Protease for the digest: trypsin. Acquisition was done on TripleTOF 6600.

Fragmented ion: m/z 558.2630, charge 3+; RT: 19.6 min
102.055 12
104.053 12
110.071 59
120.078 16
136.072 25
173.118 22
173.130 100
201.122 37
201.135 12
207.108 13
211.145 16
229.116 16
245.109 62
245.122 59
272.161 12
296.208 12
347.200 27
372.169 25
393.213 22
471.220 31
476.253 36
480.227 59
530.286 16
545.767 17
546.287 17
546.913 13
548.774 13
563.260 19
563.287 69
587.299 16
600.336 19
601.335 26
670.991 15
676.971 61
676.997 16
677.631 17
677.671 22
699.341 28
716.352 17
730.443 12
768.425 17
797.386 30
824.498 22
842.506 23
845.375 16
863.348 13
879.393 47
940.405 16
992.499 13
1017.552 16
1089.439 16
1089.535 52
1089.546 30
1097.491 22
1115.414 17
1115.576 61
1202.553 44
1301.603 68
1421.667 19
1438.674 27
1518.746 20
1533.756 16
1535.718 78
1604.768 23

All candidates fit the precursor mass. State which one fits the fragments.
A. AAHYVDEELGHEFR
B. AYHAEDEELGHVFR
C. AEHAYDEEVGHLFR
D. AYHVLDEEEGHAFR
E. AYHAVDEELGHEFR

D = AYHVLDEEEGHAFR. Tally of matched b and y ions: 0 for A, 3 for B, 0 for C, 10 for D and 3 for E.

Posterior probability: 99%
Matched peaks:
y_4	530.29
y_5	587.30
y_6	716.35
y_7	845.38
y_9	1089.44
y_10	1202.55
y_11	1301.60
y_12	1438.67
y_12^3	480.23
b_3	372.17
b_6	699.34
y_12-NH3	1421.67
imm. E	102.06
imm. H	110.07
imm. F	120.08
Looks chimeric with: SLTGEHAGSYHPLANMSEATR [z=4] - b_2 201.12, y_3 347.20, y_8 879.39, y_10 1089.54, b_15 1535.72